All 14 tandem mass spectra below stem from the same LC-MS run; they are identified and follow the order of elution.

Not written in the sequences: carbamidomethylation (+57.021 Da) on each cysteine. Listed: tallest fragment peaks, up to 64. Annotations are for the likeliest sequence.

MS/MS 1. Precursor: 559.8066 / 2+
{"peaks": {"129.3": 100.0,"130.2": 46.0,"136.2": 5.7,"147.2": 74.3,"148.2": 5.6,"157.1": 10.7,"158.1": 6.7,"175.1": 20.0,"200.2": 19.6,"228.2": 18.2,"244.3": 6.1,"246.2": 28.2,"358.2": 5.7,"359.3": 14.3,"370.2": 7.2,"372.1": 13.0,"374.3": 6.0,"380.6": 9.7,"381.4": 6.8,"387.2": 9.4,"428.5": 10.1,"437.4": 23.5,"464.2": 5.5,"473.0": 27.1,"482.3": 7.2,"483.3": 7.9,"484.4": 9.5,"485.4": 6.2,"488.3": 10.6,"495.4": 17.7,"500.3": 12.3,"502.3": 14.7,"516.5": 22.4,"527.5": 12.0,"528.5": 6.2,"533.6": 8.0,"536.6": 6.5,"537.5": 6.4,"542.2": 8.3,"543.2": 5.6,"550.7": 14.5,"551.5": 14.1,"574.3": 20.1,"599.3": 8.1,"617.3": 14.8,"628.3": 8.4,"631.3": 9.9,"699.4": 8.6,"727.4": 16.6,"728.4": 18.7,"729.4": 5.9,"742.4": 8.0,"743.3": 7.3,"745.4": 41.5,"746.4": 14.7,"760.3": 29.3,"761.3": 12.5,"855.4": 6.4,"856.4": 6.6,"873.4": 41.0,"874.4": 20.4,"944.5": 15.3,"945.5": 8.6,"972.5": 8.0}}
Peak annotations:
| m/z | ion |
|---|---|
| 246.2 | y2 +VK |
| 359.3 | y3 +L |
| 488.3 | y4 +E |
| 617.3 | y5 +E |
| 745.4 | y6 +Q |
| 944.5 | y8 +AK |
| 473.0 | y8++ |
| 516.5 | y9++ +S |
| 175.1 | b2 +SS |
| 374.3 | b4 +AK |
| 502.3 | b5 +Q |
| 631.3 | b6 +E |
| 760.3 | b7 +E |
| 972.5 | b9 +LV |
| 129.3 | y1-H2O |
| 599.3 | y5-H2O |
| 727.4 | y6-H2O |
| 728.4 | y6-NH3 |
| 157.1 | b2-H2O |
| 484.4 | b5-H2O |
| 742.4 | b7-H2O |
| 147.2 | y1 or a2 |
| 228.2 | b3-H2O or y2-H2O |
| 437.4 | y7++ or b8++ |
| 873.4 | y7 or b8 |
| 550.7 | p-H2O++ |
| 729.4 | y6-NH3 M+1 |
| 746.4 | y6 M+1 |
| 761.3 | b7 M+1 |
| 945.5 | y8 M+1 |
Peptide candidates:
* SSAKQEELVK	near certain, 99%
Intensity explained: 65%
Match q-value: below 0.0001

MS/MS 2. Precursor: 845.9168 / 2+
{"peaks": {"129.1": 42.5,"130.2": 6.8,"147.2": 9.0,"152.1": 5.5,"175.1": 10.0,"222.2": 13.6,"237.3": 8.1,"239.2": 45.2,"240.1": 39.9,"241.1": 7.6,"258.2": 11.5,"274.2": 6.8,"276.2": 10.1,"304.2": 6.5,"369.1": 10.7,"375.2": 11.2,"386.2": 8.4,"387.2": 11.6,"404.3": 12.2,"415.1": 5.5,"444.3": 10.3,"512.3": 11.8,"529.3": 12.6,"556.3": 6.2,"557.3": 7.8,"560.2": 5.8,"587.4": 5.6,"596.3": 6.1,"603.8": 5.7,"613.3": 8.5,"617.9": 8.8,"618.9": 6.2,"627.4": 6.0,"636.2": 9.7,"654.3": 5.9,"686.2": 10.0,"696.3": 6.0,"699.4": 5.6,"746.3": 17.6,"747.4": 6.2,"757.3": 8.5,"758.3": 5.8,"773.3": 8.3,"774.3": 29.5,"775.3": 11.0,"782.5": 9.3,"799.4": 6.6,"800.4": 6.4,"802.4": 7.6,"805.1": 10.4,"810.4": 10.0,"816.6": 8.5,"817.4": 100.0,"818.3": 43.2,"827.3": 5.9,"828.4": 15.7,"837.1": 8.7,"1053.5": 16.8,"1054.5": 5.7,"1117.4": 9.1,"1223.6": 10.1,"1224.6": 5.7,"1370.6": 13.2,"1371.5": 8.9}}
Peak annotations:
| m/z | ion |
|---|---|
| 147.2 | y1 +K |
| 276.2 | y2 +E |
| 375.2 | y3 +V |
| 512.3 | y4 +H |
| 613.3 | y5 +T |
| 1117.4 | y9 |
| 404.3 | b3 +QKF |
| 817.4 | b7 |
| 129.1 | y1-H2O |
| 258.2 | y2-H2O |
| 596.3 | y5-NH3 |
| 239.2 | b2-H2O |
| 386.2 | b3-H2O |
| 387.2 | b3-NH3 |
| 444.3 | b4-NH3 |
| 556.3 | b5-H2O |
| 557.3 | b5-NH3 |
| 799.4 | b7-H2O |
| 837.1 | p-H2O++ |
| 818.3 | b7 M+1 |
Peptide candidates:
* QKFGINENM(+15.99)THVEK	near certain, 99%
Intensity explained: 47%
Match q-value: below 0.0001

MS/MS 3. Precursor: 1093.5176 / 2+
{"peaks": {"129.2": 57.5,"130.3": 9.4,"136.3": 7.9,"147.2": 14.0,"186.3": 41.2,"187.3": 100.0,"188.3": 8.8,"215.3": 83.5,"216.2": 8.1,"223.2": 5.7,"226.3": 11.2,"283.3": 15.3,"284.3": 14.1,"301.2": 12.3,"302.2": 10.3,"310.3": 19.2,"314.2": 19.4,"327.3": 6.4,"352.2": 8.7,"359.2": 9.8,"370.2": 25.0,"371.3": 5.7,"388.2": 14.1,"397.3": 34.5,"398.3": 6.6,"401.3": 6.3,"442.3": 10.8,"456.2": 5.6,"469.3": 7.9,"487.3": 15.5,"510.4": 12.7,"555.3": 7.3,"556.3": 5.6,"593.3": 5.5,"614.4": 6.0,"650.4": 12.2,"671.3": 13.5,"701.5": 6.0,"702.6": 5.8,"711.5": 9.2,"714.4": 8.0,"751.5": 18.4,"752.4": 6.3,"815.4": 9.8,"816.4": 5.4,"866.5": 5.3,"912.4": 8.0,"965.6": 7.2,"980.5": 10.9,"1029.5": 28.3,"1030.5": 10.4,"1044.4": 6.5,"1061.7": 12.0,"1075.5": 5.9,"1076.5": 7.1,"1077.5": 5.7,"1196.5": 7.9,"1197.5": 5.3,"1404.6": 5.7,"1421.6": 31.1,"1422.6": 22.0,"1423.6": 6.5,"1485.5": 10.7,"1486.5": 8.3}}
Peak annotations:
| m/z | ion |
|---|---|
| 147.2 | y1 +K |
| 310.3 | y2 +Y |
| 397.3 | y3 +S |
| 510.4 | y4 +I |
| 714.4 | y6 +GM(+15.99) |
| 815.4 | y7 +T |
| 1044.4 | y9 +ND |
| 215.3 | b2 +TI |
| 314.2 | b3 +V |
| 401.3 | b4 +S |
| 701.5 | b7 +DGK |
| 129.2 | y1-H2O |
| 912.4 | y8-H2O |
| 555.3 | b6-H2O |
| 187.3 | a2 |
| 136.3 | imm. Y |
| 398.3 | y3 M+1 |
| 816.4 | y7 M+1 |
Peptide candidates:
* TIVSDGKPQTDNDTGM(+15.99)ISYK	near certain, 99%
Intensity explained: 44%
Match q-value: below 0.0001

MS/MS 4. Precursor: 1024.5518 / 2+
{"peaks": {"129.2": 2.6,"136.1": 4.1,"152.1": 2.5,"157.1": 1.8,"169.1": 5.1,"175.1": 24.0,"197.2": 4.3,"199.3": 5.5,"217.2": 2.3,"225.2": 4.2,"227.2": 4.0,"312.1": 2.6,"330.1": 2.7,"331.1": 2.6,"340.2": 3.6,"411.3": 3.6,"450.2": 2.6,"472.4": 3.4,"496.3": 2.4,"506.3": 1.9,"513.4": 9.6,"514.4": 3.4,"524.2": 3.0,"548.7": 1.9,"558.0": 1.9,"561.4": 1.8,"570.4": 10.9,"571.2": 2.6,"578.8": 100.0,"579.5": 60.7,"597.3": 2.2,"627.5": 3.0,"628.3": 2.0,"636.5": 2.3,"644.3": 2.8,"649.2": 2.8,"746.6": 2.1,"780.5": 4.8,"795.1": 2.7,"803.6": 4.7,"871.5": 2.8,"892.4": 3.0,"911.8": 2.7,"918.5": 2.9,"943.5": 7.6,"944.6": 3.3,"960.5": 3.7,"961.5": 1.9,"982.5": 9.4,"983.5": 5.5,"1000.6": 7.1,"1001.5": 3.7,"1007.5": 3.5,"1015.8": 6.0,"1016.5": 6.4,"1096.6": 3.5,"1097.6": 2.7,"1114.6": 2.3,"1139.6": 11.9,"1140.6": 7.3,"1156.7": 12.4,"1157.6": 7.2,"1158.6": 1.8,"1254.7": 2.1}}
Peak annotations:
| m/z | ion |
|---|---|
| 175.1 | y1 +R |
| 513.4 | y4 +PLK |
| 960.5 | y8 |
| 1156.7 | y10 +PV |
| 578.8 | y10++ |
| 636.5 | y11++ +D |
| 746.6 | y13++ +GY |
| 803.6 | y14++ +N |
| 227.2 | b2 +LL |
| 892.4 | b8 |
| 157.1 | y1-H2O |
| 496.3 | y4-NH3 |
| 780.5 | y7-NH3 |
| 943.5 | y8-NH3 |
| 1139.6 | y10-NH3 |
| 1254.7 | y11-NH3 |
| 597.3 | b6-NH3 |
| 199.3 | a2 |
| 136.1 | imm. Y |
| 514.4 | y4 M+1 |
| 944.6 | y8-NH3 M+1 |
| 1140.6 | y10-NH3 M+1 |
| 1157.6 | y10 M+1 |
Peptide candidates:
* LLSENGYDPVYGARPLKR	very likely, 90%
Intensity explained: 53%
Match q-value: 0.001

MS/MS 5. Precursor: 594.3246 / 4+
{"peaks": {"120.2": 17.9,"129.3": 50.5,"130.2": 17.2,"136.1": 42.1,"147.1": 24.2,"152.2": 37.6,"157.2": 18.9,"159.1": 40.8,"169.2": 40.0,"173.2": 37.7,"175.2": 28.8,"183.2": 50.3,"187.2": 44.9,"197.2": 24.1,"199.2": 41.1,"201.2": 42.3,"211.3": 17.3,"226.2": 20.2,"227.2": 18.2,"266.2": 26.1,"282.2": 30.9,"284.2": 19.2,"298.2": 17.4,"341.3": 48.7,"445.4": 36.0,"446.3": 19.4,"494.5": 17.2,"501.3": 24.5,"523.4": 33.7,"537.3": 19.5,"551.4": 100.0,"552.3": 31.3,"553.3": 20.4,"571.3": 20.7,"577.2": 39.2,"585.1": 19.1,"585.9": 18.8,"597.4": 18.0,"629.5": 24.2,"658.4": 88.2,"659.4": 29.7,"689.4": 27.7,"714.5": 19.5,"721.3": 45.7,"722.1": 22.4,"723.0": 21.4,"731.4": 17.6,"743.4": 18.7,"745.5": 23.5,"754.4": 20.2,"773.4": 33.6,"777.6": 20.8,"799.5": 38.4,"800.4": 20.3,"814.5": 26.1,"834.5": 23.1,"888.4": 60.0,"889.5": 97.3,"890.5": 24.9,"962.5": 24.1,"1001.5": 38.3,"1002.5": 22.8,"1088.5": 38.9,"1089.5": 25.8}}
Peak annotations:
| m/z | ion |
|---|---|
| 147.1 | y1 +K |
| 501.3 | y5 |
| 889.5 | y8 +LM(+15.99)K |
| 445.4 | y8++ |
| 721.3 | y13++ |
| 814.5 | y15++ +SV |
| 341.3 | b3 +RAL |
| 551.4 | b5 +PL |
| 834.5 | b8 +PVS |
| 743.4 | b14++ |
| 129.3 | a1 |
| 629.5 | y6 or y11++ |
| 552.3 | b5 M+1 |
| 890.5 | y8 M+1 |
Peptide candidates:
* RALPLPVSVPSHCALM(+15.99)KPAADK	very likely, 90%
Intensity explained: 28%
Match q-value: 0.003

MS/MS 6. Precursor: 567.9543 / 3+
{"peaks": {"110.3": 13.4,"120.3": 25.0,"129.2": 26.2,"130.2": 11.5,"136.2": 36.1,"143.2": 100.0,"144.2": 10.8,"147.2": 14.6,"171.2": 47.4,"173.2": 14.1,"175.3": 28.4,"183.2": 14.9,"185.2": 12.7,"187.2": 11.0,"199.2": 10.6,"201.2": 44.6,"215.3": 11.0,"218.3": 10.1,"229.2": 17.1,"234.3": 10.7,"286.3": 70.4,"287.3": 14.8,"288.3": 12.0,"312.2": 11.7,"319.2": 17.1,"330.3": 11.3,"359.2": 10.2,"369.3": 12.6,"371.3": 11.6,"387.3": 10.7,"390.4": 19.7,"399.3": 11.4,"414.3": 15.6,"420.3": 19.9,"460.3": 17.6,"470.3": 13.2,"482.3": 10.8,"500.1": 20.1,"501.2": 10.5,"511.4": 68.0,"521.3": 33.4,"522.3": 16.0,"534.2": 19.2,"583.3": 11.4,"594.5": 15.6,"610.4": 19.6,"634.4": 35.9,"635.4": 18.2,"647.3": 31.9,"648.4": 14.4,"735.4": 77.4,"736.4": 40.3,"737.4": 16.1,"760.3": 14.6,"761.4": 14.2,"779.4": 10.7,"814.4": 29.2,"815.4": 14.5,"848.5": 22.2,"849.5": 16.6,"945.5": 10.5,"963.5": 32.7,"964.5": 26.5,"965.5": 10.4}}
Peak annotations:
| m/z | ion |
|---|---|
| 312.2 | y2 +HR |
| 511.4 | y4 +AQ |
| 610.4 | y5 +V |
| 814.4 | y7 +GF |
| 534.2 | b4 |
| 647.3 | b5 +L |
| 760.3 | b6 +L |
| 945.5 | b8 +QG |
| 286.3 | b2-H2O |
| 129.2 | a1 |
| 648.4 | b5 M+1 |
| 815.4 | y7 M+1 |
Peptide candidates:
* RM(+15.99)DDLLQGFVAQHR	near certain, 99%
Intensity explained: 23%
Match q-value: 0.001

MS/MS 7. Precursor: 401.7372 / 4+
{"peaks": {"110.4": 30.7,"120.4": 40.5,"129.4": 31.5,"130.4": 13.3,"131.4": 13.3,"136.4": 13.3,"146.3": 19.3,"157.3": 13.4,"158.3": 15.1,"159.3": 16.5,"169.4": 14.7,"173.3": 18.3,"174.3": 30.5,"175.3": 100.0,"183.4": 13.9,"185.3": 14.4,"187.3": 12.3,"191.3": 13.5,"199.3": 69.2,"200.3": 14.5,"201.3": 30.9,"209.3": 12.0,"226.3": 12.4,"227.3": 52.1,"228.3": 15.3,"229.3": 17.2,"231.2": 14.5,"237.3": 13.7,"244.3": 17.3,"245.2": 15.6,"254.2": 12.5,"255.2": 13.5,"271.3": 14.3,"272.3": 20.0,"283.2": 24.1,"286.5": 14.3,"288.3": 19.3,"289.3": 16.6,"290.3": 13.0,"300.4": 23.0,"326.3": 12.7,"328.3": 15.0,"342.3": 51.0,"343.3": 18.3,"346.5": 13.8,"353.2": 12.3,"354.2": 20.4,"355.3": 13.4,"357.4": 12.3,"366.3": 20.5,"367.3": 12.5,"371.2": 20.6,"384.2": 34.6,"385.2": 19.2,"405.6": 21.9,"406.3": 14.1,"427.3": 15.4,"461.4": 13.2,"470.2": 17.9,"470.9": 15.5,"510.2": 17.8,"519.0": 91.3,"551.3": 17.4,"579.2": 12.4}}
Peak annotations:
| m/z | ion |
|---|---|
| 175.3 | y1 +R |
| 519.0 | y8++ |
| 384.2 | y9+++ +I |
| 227.3 | b2 +IL |
| 342.3 | b3 +D |
| 199.3 | a2 |
| 110.4 | imm. H |
Peptide candidates:
* ILDIIPETLHQRR	near certain, 99%
Intensity explained: 31%
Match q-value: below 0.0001

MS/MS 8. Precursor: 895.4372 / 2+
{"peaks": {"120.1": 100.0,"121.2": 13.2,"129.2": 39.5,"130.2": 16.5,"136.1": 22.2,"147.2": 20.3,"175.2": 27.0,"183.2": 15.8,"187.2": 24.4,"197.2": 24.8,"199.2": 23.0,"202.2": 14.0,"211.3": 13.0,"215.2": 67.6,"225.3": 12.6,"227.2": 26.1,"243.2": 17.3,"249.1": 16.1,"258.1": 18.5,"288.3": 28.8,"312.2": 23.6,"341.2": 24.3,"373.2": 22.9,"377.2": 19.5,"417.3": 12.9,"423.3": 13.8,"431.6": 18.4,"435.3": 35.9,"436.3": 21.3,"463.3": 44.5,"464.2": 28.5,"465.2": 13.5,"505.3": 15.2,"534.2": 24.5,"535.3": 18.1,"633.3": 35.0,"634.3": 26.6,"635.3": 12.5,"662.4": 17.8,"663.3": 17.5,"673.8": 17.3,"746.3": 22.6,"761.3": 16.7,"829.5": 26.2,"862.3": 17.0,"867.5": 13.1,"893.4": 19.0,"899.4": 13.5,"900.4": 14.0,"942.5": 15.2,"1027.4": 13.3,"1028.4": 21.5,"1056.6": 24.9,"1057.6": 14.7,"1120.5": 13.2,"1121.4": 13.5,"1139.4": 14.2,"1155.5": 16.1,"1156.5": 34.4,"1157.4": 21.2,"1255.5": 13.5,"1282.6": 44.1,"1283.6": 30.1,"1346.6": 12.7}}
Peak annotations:
| m/z | ion |
|---|---|
| 175.2 | y1 +R |
| 288.3 | y2 +L |
| 417.3 | y3 +E |
| 633.3 | y5 +SE |
| 746.3 | y6 +L |
| 893.4 | y7 +M(+15.99) |
| 1120.5 | y9 +NL |
| 1346.6 | y11 +PE |
| 673.8 | y11++ |
| 243.2 | b2 +EI |
| 225.3 | b2-H2O |
| 312.2 | b3-H2O |
| 1027.4 | b9-NH3 |
| 1139.4 | b10-H2O |
| 215.2 | a2 |
Peptide candidates:
* EISNPENLM(+15.99)LSEELR	near certain, 99%
Intensity explained: 23%
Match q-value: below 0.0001

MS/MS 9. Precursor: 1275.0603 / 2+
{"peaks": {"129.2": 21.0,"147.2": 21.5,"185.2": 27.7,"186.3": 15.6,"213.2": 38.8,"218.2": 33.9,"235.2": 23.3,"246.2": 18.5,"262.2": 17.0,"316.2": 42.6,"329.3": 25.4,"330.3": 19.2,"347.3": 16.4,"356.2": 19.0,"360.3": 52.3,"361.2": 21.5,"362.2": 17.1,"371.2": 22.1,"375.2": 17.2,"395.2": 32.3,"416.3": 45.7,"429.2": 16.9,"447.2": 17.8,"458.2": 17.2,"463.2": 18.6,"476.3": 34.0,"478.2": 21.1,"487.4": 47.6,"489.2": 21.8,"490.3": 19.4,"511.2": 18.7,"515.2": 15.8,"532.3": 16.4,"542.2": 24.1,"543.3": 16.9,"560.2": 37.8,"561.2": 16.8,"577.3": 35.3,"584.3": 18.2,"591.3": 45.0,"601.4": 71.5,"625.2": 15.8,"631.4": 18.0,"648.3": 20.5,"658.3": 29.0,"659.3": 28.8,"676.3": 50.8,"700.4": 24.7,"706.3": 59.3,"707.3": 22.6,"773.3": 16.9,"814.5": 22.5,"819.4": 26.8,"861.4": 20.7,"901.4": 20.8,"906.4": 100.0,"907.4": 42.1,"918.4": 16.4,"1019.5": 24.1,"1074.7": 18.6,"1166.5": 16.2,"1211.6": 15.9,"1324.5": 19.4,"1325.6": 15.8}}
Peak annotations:
| m/z | ion |
|---|---|
| 147.2 | y1 +K |
| 218.2 | y2 +A |
| 347.3 | y3 +E |
| 476.3 | y4 +E |
| 591.3 | y5 +D |
| 706.3 | y6 +D |
| 819.4 | y7 +I |
| 906.4 | y8 +S |
| 1019.5 | y9 +I |
| 1166.5 | y10 +F |
| 1324.5 | y12 +GT |
| 213.2 | b2 +LV |
| 360.3 | b3 +M(+15.99) |
| 447.2 | b4 +S |
| 129.2 | y1-H2O |
| 329.3 | y3-H2O |
| 458.2 | y4-H2O |
| 429.2 | b4-H2O |
| 185.2 | a2 |
| 707.3 | y6 M+1 |
| 907.4 | y8 M+1 |
| 1325.6 | y12 M+1 |
Peptide candidates:
* LVM(+15.99)SCM(+15.99)TPASDGTFISIDDEEAK	near certain, 99%
Intensity explained: 40%
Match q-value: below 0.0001

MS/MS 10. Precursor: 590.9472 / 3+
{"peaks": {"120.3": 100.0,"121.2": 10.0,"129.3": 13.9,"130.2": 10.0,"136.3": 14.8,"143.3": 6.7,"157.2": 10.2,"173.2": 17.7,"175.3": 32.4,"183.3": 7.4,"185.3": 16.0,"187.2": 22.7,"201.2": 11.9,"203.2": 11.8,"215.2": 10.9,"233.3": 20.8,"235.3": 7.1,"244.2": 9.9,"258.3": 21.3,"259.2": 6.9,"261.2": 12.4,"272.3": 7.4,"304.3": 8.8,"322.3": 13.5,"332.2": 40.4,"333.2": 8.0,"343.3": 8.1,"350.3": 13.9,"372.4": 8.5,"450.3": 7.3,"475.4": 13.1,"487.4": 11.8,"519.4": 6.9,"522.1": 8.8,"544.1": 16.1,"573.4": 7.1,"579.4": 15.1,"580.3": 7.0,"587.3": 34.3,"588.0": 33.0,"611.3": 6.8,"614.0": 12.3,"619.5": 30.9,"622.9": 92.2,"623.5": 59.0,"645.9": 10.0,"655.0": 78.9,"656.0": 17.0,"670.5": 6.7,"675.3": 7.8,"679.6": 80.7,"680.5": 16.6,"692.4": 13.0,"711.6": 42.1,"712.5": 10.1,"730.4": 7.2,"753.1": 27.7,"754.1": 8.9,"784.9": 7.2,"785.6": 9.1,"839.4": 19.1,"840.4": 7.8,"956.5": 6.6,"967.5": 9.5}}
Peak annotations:
| m/z | ion |
|---|---|
| 175.3 | y1 +R |
| 519.4 | y8++ |
| 619.5 | y10++ +SL |
| 655.0 | y11++ +A |
| 711.6 | y12++ +L |
| 784.9 | y13++ +F |
| 203.2 | b2 +DS |
| 350.3 | b3 +F |
| 645.9 | y11-H2O++ |
| 332.2 | b3-H2O |
| 304.3 | y4++ or y2-H2O |
| 322.3 | y2 or a3 |
| 120.3 | imm. F |
Peptide candidates:
* DSFLASLTEAEREM(+15.99)R	near certain, 99%
Intensity explained: 32%
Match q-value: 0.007

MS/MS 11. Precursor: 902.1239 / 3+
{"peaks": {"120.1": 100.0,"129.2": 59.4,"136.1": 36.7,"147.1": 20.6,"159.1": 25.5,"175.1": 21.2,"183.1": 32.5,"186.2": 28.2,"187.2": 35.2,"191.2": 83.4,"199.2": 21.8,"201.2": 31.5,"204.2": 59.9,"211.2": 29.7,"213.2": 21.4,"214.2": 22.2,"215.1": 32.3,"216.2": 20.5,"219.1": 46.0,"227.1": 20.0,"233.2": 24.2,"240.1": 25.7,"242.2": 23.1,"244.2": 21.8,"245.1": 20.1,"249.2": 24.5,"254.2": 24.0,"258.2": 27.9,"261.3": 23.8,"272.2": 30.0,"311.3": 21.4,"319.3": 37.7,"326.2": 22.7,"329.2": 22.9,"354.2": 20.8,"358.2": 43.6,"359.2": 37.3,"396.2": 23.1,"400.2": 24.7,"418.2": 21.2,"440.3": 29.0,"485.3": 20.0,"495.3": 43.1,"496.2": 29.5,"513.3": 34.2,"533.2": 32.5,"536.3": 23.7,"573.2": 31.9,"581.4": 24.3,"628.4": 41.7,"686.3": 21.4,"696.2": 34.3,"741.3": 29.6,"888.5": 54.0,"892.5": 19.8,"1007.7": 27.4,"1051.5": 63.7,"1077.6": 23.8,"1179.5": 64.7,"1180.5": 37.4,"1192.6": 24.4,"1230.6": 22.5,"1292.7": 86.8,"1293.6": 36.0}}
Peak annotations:
| m/z | ion |
|---|---|
| 147.1 | y1 +K |
| 204.2 | y2 +G |
| 319.3 | y3 +D |
| 418.2 | y4 +V |
| 696.2 | y6 +YD |
| 1007.7 | y18++ |
| 219.1 | b2 +AF |
| 581.4 | b12++ |
| 186.2 | y2-H2O |
| 187.2 | y2-NH3 |
| 191.2 | a2 |
| 533.2 | y5 or b6 |
| 1077.6 | b21-H2O++ or y20-H2O++ |
| 120.1 | imm. F |
| 136.1 | imm. Y |
Peptide candidates:
* AFTGVGGTPLFIEKADGAYLYDVDGK	very likely, 90%
Intensity explained: 29%
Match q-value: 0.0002

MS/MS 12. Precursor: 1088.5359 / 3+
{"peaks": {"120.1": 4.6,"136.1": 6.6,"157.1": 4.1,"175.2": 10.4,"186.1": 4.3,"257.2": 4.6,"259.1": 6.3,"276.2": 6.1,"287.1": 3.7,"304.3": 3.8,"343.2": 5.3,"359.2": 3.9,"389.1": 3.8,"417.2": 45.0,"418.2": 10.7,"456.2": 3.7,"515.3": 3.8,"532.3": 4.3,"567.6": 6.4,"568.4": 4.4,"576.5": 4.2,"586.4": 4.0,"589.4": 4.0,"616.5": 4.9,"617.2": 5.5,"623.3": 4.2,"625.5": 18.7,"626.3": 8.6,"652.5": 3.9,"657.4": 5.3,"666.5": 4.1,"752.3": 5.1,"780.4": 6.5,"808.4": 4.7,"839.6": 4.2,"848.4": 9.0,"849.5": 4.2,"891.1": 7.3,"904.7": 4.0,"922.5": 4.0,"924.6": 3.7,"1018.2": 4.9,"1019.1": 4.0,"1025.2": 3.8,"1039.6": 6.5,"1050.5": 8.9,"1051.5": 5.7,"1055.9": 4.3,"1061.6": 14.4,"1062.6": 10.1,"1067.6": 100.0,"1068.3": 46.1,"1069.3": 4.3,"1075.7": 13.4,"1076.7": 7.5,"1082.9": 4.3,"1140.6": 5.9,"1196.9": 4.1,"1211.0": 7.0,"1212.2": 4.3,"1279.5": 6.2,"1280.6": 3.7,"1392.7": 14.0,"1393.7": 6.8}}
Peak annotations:
| m/z | ion |
|---|---|
| 175.2 | y1 +R |
| 417.2 | y4 +GNA |
| 532.3 | y5 +D |
| 808.4 | y7 +YL |
| 1050.5 | y9 +EL |
| 1279.5 | y11 +ND |
| 1392.7 | y12 +I |
| 891.1 | y15++ +FQI |
| 304.3 | b2 +RF |
| 780.4 | b6 |
| 657.4 | b10++ |
| 157.1 | y1-H2O |
| 343.2 | y3-NH3 |
| 515.3 | y5-NH3 |
| 276.2 | a2 |
| 120.1 | imm. F |
| 136.1 | imm. Y |
| 418.2 | y4 M+1 |
| 1051.5 | y9 M+1 |
| 1280.6 | y11 M+1 |
| 1393.7 | y12 M+1 |
Peptide candidates:
* RFPLHEM(+15.99)RDDVAFQIINDELYLDGNAR	very likely, 90%
Intensity explained: 31%
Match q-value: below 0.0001

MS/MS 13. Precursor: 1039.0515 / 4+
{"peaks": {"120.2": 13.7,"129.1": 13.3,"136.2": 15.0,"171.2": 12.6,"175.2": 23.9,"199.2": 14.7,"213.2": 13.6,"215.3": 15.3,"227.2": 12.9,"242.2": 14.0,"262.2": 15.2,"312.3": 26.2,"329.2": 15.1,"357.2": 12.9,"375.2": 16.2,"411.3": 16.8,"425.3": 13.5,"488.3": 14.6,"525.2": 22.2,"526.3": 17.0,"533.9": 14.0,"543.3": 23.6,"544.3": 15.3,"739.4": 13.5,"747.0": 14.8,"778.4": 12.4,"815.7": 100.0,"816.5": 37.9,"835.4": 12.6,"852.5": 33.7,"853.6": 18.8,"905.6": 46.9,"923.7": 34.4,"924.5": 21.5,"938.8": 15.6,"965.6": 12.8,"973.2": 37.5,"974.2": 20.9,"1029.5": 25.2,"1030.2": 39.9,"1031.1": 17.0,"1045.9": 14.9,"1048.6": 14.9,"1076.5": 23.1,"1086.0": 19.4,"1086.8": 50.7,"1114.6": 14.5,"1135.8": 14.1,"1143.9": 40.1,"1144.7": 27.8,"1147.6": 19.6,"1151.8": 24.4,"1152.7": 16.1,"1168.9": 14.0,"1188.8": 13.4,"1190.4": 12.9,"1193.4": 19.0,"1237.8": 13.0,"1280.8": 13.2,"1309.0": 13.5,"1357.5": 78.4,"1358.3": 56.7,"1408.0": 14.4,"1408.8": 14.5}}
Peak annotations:
| m/z | ion |
|---|---|
| 175.2 | y1 +R |
| 375.2 | y3 +AE |
| 488.3 | y4 +L |
| 747.0 | y14++ |
| 815.7 | y15++ +H |
| 923.7 | y17++ +TD |
| 973.2 | y18++ +V |
| 1029.5 | y19++ +L |
| 1086.0 | y20++ +I |
| 1143.9 | y21++ +D |
| 1193.4 | y22++ +V |
| 1309.0 | y25++ +GSS |
| 1357.5 | y26++ +P |
| 905.6 | y26+++ |
| 312.3 | b3 +IPT |
| 425.3 | b4 +L |
| 852.5 | b8 |
| 965.6 | b9 +L |
| 1147.6 | b33+++ |
| 357.2 | y3-H2O |
| 835.4 | b8-NH3 |
| 1048.6 | b20++ or b10-H2O |
| 853.6 | b8 M+1 |
Peptide candidates:
* IPTLVDNVLTCITPGSSVDILVTDHGIAVNPARPELAER	near certain, 99%
Intensity explained: 45%
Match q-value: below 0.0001

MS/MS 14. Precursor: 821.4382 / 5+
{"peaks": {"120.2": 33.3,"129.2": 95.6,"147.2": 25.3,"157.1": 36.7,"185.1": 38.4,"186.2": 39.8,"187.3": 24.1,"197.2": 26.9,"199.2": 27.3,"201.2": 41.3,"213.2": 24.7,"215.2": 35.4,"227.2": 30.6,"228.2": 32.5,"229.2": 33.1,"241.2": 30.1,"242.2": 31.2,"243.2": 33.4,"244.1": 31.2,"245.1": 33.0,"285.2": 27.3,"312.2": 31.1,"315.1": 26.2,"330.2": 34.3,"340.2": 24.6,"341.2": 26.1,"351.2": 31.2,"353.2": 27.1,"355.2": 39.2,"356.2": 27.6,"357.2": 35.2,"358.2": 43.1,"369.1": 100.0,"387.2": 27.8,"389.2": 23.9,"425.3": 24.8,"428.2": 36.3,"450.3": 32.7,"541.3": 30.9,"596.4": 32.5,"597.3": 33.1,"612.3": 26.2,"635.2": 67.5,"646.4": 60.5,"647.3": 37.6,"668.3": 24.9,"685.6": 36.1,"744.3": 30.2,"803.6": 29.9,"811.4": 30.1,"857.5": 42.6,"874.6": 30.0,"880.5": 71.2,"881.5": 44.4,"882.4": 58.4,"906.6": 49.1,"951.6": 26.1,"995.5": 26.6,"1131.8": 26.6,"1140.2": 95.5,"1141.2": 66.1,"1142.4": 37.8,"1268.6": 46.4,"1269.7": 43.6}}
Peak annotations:
| m/z | ion |
|---|---|
| 147.2 | y1 +K |
| 351.2 | y3 +GF |
| 450.3 | y4 +V |
| 646.4 | y6 +PV |
| 880.5 | y8 +PH |
| 1268.6 | y11 +PYK |
| 1140.2 | y20++ |
| 874.6 | y23+++ +TLK |
| 387.2 | b3 +EEQ |
| 744.3 | b6 +LDE |
| 857.5 | b7 +L |
| 129.2 | y1-H2O |
| 120.2 | imm. F |
| 881.5 | y8 M+1 |
| 1269.7 | y11 M+1 |
Peptide candidates:
* EEQLDELLNAVDITLKPEQIAELETPYKPHPVVGFK	very likely, 90%
Intensity explained: 29%
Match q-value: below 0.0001

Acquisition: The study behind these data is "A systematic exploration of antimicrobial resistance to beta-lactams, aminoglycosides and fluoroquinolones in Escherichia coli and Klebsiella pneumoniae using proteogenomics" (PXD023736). Sample from Escherichia coli. Sample details: material: cell pellet; medium: Mueller-Hinton II broth; time: overnight culture. The protease used was trypsin. Instrument: Orbitrap Fusion Lumos; fragmentation: HCD. Fragment tolerance: 0.5 m/z.